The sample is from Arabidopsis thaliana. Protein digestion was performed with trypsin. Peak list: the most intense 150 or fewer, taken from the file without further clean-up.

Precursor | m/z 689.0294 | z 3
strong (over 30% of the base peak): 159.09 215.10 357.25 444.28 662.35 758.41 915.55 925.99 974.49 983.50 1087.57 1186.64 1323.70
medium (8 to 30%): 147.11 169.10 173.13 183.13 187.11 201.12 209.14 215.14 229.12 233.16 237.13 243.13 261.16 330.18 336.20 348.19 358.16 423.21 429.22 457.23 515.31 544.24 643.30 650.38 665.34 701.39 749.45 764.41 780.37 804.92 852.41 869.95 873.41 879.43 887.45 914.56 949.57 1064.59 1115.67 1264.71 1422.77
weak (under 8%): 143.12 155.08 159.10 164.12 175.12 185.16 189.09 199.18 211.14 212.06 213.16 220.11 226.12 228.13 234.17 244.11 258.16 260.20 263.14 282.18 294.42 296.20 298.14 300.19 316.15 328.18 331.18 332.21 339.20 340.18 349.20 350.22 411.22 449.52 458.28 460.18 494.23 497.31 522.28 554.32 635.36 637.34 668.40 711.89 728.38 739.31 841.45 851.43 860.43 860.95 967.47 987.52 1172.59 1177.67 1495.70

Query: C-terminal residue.
K, lysine.

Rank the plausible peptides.
VDLEWVHVLSEGWASPLK
Conf.: 99%
Competing matches: none in contention

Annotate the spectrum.
147.11 → y1
159.09 → imm. W
173.13 → int(LS-CO)
185.16 → int(VL-CO)
187.11 → a2
201.12 → int(LS)
209.14 → int(VH-CO)
211.14 → int(PL)
213.16 → int(VL)
215.10 → b2
215.14 → int(LE-CO)
237.13 → int(VH)
243.13 → int(LE)
244.11 → int(GW)
258.16 → y5²⁺
260.20 → y2
300.19 → a3
328.18 → b3
336.20 → int(VHV)
350.22 → int(HVL)
357.25 → y3
358.16 → int(DLE)
423.21 → int(WVH)
444.28 → y4
457.23 → b4
460.18 → int(SEGW)
497.31 → y5-H2O
515.31 → y5
522.28 → int(WVHV)
544.24 → int(DLEW)
643.30 → b5
662.35 → y12²⁺
701.39 → y6
758.41 → y7
804.92 → y14²⁺
851.43 → a7
860.43 → y15-H2O²⁺
879.43 → b7
887.45 → y8
925.99 → y16²⁺
974.49 → y9
983.50 → y17²⁺
1087.57 → y10
1186.64 → y11
1323.70 → y12
1422.77 → y13

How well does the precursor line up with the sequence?
We calculate m/z 689.0300, so the error is -0.8 ppm.